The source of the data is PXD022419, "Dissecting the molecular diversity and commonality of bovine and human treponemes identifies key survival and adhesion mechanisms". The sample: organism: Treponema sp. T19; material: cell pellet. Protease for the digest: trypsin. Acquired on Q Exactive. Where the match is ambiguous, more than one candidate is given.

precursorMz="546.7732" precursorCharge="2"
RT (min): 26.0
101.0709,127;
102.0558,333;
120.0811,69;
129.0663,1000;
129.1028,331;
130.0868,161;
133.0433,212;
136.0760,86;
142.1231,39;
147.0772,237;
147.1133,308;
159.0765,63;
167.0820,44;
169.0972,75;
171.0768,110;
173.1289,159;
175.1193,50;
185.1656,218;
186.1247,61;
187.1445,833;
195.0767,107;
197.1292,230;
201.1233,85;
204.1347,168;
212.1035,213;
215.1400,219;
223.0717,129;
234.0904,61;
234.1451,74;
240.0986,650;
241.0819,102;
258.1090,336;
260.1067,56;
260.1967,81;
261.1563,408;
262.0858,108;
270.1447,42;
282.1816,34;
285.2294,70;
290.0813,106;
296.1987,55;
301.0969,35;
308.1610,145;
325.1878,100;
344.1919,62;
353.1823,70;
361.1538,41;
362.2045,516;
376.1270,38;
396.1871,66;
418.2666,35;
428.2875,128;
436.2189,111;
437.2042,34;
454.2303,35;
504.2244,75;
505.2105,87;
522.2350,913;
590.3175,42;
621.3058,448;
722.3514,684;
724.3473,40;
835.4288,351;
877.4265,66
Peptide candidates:
* EQITVC[Carbamidomethyl]TGGK - very high, 99%
Backbone bonds with an ion: 8 of 9 | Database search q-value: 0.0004 | Source protein: biotin carboxylase (HMPREF9195_00470, A0AA87TFP2) | Order taken from the database: E1-Q2
Annotated peaks: 101.0709: imm. Q, 102.0558: a1, 129.1028: y1-18, 130.0868: y1-17, 133.0433: imm. C(cam), 147.1133: y1, 159.0765: int(TG), 173.1289: int(TV-28), 186.1247: y2-18, 187.1445: int(IT-28), 197.1292: int(IT-18), 201.1233: int(TV), 204.1347: y2, 215.1400: int(IT), 234.0904: int(C[Carbamidomethyl]T-28), 240.0986: b2-18, 241.0819: b2-17, 258.1090: b2, 260.1067: int(VC[Carbamidomethyl]), 261.1563: y3, 262.0858: int(C[Carbamidomethyl]T), 344.1919: y4-18, 353.1823: b3-18, 361.1538: int(TVC[Carbamidomethyl]), 362.2045: y4, 376.1270: int(C[Carbamidomethyl]TGG), 454.2303: b4-18, 504.2244: y5-18, 505.2105: y5-17, 522.2350: y5, 621.3058: y6, 722.3514: y7, 835.4288: y8